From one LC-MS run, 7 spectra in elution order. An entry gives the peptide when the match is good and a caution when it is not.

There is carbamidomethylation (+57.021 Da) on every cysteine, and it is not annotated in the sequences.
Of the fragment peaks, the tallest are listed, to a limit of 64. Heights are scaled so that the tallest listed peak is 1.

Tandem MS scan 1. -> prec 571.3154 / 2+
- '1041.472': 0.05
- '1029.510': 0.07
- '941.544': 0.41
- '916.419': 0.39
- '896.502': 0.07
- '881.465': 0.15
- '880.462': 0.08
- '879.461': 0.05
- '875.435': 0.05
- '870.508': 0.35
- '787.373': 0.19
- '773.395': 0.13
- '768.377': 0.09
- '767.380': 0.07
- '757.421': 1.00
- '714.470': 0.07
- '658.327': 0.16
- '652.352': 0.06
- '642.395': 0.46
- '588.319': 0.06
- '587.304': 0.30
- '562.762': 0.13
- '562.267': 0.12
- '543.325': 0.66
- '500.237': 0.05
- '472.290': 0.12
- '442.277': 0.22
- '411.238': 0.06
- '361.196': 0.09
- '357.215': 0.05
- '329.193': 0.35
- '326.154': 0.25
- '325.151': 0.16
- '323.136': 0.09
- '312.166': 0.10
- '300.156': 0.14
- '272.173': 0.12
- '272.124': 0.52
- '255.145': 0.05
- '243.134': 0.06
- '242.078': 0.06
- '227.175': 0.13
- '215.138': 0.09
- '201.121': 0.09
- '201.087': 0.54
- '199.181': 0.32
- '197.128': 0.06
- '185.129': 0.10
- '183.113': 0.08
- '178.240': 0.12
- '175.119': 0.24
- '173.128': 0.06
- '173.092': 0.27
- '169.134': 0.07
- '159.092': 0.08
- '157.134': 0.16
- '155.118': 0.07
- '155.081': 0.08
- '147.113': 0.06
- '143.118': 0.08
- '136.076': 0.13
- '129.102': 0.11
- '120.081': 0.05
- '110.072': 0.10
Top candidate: AEALDVTLPGR
Chance of being right: 0.98
Precursor error: +2.1 ppm | Intensity explained: 54% | Residues whose order the peaks leave open: A1-E2, P9-G10
Peak annotations:
155.081  internal PG
157.134  internal AL-CO
173.092  a2
175.119  y1
185.129  internal AL
197.128  internal TL-H2O
201.087  b2
215.138  internal TL
272.124  b3
300.156  internal ALD
312.166  y3-NH3
329.193  y3
442.277  y4
500.237  b5
543.325  y5
642.395  y6
757.421  y7
870.508  y8
941.544  y9

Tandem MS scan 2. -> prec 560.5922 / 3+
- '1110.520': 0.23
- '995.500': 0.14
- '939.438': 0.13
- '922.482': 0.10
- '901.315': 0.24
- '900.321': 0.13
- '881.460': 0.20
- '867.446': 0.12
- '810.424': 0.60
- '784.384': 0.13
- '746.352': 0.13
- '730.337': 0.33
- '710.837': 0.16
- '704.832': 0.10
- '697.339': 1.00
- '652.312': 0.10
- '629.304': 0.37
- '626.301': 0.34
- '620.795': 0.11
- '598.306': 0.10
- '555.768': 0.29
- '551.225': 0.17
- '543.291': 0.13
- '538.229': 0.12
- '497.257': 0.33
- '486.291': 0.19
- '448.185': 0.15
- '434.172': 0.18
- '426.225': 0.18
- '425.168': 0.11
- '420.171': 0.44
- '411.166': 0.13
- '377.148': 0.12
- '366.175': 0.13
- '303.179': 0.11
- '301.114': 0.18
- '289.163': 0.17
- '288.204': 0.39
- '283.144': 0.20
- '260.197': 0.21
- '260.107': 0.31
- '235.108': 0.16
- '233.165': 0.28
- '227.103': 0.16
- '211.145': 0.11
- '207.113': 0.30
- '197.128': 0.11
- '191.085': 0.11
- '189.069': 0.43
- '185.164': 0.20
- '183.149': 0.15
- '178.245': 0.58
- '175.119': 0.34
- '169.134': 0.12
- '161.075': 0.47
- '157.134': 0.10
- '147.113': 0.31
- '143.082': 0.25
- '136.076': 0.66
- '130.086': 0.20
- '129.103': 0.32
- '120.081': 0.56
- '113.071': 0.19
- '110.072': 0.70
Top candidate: GMAYFDNALAEAHGGR
Chance of being right: 0.99
Precursor error: +1.5 ppm | Intensity explained: 55% | Residues whose order the peaks leave open: G1-M2
Peak annotations:
110.072  H immonium
120.081  F immonium
136.076  Y immonium
161.075  a2
175.119  y1
189.069  b2
207.113  internal AY-CO
235.108  internal AY
260.107  b3
289.163  y3
301.114  internal DNA
377.148  internal FDN
426.225  y4
448.185  internal FDNA
497.257  y5
555.768  y11++
620.795  y12-NH3++
626.301  y6
629.304  y12++
697.339  y7
710.837  y13++
746.352  y14++
810.424  y8
881.460  y9
995.500  y10
1110.520  y11

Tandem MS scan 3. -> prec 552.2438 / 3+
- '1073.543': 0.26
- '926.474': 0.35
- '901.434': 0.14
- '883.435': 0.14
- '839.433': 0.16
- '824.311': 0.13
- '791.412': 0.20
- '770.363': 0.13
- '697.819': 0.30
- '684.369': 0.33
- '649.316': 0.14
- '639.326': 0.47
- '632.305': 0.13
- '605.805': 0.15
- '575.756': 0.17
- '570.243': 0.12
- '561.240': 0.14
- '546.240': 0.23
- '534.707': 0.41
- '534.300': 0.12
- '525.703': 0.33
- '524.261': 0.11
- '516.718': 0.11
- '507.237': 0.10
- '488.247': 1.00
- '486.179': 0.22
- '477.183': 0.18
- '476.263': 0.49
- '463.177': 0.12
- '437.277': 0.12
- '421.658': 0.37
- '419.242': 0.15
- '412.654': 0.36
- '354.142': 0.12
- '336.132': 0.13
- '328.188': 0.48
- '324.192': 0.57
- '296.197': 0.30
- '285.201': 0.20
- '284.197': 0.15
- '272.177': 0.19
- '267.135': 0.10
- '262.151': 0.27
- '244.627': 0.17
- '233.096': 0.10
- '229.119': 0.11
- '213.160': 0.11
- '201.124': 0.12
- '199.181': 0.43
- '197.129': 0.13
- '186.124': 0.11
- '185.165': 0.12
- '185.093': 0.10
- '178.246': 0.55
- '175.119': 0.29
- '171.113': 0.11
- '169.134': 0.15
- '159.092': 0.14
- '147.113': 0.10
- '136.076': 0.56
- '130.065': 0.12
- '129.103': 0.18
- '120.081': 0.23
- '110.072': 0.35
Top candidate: EMMLAIDEPVPESR + a calcium ion in place of two protons (+37.947 Da) (site open)
Chance of being right: 0.90
Peak annotations:
175.119  y1
233.096  a2
244.627  y4++
262.151  y2
488.247  y4
546.240  p-H2O+++
575.756  y10++
632.305  y11++
684.369  y6
697.819  y12++

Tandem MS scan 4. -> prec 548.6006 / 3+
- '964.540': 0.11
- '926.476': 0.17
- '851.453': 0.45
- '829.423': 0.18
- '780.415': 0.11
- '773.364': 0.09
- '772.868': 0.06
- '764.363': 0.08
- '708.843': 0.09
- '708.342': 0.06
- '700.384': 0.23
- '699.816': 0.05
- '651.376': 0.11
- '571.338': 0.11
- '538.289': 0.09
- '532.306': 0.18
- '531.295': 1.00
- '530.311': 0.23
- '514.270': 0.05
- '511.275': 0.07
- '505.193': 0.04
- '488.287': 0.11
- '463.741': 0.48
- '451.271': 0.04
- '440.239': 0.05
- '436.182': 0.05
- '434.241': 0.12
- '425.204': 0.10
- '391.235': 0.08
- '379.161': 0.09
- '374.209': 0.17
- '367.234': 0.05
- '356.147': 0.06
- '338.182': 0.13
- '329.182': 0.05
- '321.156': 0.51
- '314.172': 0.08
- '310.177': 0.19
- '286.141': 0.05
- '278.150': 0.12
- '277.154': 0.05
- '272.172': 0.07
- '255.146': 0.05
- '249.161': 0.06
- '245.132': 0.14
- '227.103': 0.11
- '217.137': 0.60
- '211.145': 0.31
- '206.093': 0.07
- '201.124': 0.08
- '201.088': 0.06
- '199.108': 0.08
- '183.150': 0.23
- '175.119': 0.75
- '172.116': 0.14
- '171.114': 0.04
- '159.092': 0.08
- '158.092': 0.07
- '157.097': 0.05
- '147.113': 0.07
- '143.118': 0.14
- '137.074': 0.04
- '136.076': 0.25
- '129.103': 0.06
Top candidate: VEDVVQEGDYILVK and a calcium ion in place of two protons (+37.947 Da), position not fixed by the fragments
Chance of being right: 0.30
Peak annotations:
129.103  y1-H2O
136.076  Y immonium
147.113  y1
201.124  a2
425.204  b4-H2O
699.816  y12-NH3++
708.342  y12++
708.843  y12++ isotope
764.363  y13-NH3++
772.868  y13++
773.364  y13++ isotope

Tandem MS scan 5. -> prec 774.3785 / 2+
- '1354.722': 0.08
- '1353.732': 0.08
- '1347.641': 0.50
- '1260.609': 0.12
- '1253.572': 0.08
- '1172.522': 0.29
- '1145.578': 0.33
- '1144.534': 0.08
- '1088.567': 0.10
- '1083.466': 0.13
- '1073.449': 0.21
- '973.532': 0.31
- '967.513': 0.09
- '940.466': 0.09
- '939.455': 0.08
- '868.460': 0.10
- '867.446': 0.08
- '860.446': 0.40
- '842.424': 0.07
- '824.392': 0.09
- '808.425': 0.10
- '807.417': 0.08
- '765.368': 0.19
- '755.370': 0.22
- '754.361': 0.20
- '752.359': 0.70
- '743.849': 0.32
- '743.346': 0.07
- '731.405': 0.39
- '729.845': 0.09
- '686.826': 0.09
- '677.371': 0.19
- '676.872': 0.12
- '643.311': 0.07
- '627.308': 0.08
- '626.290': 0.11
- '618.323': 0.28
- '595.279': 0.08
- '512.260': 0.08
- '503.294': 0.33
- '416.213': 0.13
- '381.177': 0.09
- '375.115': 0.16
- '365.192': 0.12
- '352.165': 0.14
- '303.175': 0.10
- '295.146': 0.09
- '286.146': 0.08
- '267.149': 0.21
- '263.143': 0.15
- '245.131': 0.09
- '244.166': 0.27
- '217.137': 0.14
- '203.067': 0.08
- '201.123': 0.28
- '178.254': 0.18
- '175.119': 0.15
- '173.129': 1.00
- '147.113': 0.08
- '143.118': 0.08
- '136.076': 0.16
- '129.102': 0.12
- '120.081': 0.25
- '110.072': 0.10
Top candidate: TVSDGDLEIDTVQR
Chance of being right: 0.99
Precursor error: -3.2 ppm | Intensity explained: 40% | Residues whose order the peaks leave open: T1-V2, T11-V12
Peak annotations:
173.129  a2
175.119  y1
201.123  b2
203.067  internal SD
303.175  y2
375.115  internal SDGD
503.294  y4
618.323  y5
731.405  y6
860.446  y7
973.532  y8
1088.567  y9
1145.578  y10
1260.609  y11
1347.641  y12

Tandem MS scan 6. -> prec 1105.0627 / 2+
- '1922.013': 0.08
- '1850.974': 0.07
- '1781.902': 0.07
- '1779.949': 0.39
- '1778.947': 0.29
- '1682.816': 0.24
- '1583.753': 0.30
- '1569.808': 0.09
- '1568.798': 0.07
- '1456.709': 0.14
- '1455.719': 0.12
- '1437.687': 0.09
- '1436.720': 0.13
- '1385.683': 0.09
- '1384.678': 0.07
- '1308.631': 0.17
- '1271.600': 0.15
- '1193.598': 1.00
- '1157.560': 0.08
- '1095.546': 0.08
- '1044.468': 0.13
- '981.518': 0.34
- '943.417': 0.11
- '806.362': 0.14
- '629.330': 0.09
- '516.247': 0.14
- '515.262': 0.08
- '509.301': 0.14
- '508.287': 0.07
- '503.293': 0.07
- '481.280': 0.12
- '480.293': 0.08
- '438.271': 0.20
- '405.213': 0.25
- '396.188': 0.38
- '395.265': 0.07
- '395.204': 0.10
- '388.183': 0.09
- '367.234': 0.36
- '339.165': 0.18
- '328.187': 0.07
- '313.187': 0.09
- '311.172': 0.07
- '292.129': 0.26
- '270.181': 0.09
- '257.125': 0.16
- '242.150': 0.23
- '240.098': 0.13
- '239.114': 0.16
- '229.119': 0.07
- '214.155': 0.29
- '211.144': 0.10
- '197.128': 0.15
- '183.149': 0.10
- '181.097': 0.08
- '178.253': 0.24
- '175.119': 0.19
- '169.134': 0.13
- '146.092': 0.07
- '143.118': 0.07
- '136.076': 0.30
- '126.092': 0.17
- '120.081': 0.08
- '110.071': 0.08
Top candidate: QQVGIVFQDPDSMLFAASVR at M+1
Chance of being right: 0.90
Intensity explained: 36% | Residues whose order the peaks leave open: V3-I5, F7-Q8, P10-D11, S12-F15, A16-V19
Peak annotations:
120.081  F immonium
175.119  y1
239.114  b2-H2O
240.098  b2-NH3
257.125  b2
270.181  internal VGI
339.165  b3-NH3
395.204  b4-H2O
396.188  b4-NH3
503.293  y5
508.287  b5-H2O
981.518  y9
1095.546  p-H2O++
1193.598  y11
1308.631  y12
1583.753  y14
1682.816  y15

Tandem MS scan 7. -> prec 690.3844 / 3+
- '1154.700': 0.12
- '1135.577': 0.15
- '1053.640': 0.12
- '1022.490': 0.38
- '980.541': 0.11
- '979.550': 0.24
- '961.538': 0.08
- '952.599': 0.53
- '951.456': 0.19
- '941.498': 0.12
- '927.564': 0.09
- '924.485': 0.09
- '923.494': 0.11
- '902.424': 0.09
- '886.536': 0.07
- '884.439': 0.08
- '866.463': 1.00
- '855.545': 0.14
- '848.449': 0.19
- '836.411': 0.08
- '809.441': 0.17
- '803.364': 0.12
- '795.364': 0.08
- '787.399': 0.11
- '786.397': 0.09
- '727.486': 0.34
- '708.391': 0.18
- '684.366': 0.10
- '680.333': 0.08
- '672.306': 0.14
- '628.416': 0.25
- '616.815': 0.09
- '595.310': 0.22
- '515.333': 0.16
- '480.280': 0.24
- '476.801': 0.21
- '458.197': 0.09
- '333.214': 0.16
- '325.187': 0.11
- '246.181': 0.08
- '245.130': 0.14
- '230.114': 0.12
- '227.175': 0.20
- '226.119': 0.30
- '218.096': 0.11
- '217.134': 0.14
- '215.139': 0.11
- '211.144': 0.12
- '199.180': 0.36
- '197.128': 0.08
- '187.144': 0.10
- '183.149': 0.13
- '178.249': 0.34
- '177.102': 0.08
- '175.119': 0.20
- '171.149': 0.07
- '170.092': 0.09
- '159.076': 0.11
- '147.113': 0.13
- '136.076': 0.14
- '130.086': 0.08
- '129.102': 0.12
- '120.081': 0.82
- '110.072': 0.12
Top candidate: LITQGNGVTGFLGTLDFSVK at M+2
Chance of being right: 0.90
Intensity explained: 47% | Residues whose order the peaks leave open: T3-G7, V8-G10
Peak annotations:
120.081  F immonium
129.102  y1-H2O
130.086  y1-NH3
147.113  y1
159.076  internal TG
187.144  internal IT-CO
197.128  internal IT-H2O
199.180  a2
215.139  internal IT
227.175  b2
230.114  internal TQ
246.181  y2
333.214  y3
480.280  y4
595.310  y5
684.366  b7
708.391  y6
809.441  y7
848.449  y8-H2O
866.463  y8
923.494  b10-H2O
924.485  b10-NH3
941.498  b10
961.538  y9-H2O
979.550  y9

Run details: Species: Moorella thermoacetica ATCC 39073. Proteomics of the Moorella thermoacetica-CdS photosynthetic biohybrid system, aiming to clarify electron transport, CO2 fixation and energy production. Experimental condition: strain: ATCC 39073. Digest: trypsin. Acquisition: HCD on Orbitrap Fusion Lumos.